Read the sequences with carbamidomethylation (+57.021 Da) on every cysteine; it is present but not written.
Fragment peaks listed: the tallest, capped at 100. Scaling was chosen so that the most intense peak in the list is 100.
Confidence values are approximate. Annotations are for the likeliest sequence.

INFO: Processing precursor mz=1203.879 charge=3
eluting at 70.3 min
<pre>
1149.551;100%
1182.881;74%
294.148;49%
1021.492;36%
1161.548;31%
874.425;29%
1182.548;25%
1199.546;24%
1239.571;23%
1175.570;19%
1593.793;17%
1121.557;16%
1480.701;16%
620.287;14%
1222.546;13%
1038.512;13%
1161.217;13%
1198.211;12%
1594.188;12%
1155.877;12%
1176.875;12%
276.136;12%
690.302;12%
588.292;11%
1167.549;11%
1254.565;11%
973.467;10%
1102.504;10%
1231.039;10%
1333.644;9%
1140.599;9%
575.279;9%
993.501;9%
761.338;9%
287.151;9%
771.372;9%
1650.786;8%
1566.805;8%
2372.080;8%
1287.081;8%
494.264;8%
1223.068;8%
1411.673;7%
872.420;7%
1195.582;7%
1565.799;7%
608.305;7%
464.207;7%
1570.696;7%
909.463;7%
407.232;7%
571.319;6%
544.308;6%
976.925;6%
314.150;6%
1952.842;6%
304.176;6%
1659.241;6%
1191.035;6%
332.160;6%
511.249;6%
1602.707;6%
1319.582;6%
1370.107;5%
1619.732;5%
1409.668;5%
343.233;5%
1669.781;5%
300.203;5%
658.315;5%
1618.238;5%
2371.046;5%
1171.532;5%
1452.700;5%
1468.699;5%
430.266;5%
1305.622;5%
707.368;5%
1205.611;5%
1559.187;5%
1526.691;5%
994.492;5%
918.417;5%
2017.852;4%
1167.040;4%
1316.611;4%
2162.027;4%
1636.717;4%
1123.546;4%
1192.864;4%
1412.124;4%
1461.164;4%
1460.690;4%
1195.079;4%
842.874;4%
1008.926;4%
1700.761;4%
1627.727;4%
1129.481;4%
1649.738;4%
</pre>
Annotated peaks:
m/z 1149.55: b9
m/z 1182.88: precursor-CH4SO+++ M+1
m/z 294.15: y2
m/z 1021.49: b8
m/z 874.43: b7
m/z 1182.55: precursor-CH4SO+++
m/z 1239.57: y10
m/z 1175.57: y10-CH4SO
m/z 1593.79: b13
m/z 1121.56: a9
m/z 1480.70: b12
m/z 620.29: y10++
m/z 1222.55: y10-NH3
m/z 1038.51: y9-CH4SO
m/z 1198.21: precursor-NH3+++
m/z 276.14: y2-H2O
m/z 690.30: b5
m/z 588.29: y10-CH4SO++
m/z 1254.57: b21++
m/z 973.47: y8
m/z 1102.50: y9
m/z 1231.04: y21++
m/z 1333.64: b11
m/z 575.28: b9++
m/z 993.50: a8
m/z 761.34: b6
m/z 287.15: b2-NH3
m/z 771.37: y6
m/z 1566.81: a13 M+1
m/z 494.26: y4
m/z 872.42: y7
m/z 1565.80: a13
m/z 608.31: y5
m/z 464.21: b3
m/z 909.46: y8-CH4SO
m/z 407.23: y3
m/z 544.31: y5-CH4SO
m/z 976.93: y17-CH4SO++
m/z 314.15: internal-PSF-H2O
m/z 1952.84: y17-CH4SO
m/z 304.18: b2
m/z 332.16: internal-PSF
m/z 511.25: b8++
m/z 1409.67: y12
m/z 343.23: y3-CH4SO
m/z 658.32: b11-H2O++
m/z 2371.05: b20
m/z 1452.70: a12
m/z 430.27: y4-CH4SO
m/z 707.37: y6-CH4SO
m/z 1316.61: b11-NH3
m/z 1008.93: y17++
m/z 1129.48: b19++
m/z 1649.74: b28-H2O++
Candidate: FRCPEALFQPSFLGM[Oxidation]ECNGIHETTYNSIM[Oxidation]K, 99%
Mods: oxidation on M15 and oxidation on M29; Molecular formula: C157H237N41O49S4; Matched intensity: 69%; Bonds covered: 21 of 29

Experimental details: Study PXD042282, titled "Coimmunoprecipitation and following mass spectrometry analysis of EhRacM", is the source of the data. In terms of species, the sample is from Entamoeba histolytica HM-1:IMSS. Recorded for this sample: strain: HM-1:IMSS; material: trophozoites; genotype: empty vector (pEhEx-HA mock); treatment: DSP crosslinking; medium: BIS medium; extract: anti-HA co-immunoprecipitation eluate. Enzyme used for proteolysis: trypsin. Acquisition instrument: Orbitrap Fusion Lumos.